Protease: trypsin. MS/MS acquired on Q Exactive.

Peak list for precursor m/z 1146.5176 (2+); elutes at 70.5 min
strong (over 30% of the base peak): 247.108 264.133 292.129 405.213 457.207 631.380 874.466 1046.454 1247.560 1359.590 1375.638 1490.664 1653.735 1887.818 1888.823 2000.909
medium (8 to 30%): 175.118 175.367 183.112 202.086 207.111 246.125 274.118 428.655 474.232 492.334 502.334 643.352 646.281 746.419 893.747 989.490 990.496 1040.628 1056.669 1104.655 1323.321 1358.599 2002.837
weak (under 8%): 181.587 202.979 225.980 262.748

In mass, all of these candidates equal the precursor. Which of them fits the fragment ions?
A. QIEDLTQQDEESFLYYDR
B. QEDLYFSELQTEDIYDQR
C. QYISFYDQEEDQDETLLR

C; QYISFYDQEEDQDETLLR. Count the b and y ions that match: 1 for A, 1 for B and 14 for C.

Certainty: 99%
Explained peaks:
175.118 → y1
502.334 → y4
631.380 → y5
746.419 → y6
874.466 → y7
989.490 → y8
1247.560 → y10
1375.638 → y11
1490.664 → y12
1653.735 → y13
1887.818 → y15
2000.909 → y16
292.129 → b2
405.213 → b3
1358.599 → y11-NH3
274.118 → b2-H2O
474.232 → b4-H2O
264.133 → a2
1888.823 → y15 iso1